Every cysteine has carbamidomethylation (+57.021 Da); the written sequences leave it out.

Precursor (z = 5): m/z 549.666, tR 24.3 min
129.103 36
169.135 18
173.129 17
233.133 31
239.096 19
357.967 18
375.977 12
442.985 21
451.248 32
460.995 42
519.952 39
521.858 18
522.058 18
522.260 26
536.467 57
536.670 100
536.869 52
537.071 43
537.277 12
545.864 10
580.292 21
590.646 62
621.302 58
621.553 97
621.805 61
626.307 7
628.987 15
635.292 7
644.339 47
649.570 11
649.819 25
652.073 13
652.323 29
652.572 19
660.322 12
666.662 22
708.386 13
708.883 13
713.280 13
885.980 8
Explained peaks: 451.248 (y7++); 519.952 (y13+++); 580.292 (y9++); 590.646 (y15+++); 628.987 (y16+++); 644.339 (y10++); 708.386 (y11++); 708.883 (y11++ M+1)
Peptide call: MLGGDEEKDPDAAKKEEERQEALR
Match confidence: 90%
Mods: none | Calculated monoisotopic mass: 2743.3083 Da | Intensity explained: 21% | Cleavages seen: 7 of 23 | Protein's organism: Homo sapiens | Measured neutral mass: 2743.294 Da

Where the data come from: Organism of origin: Homo sapiens. Digest: trypsin. Fragmentation was done with HCD.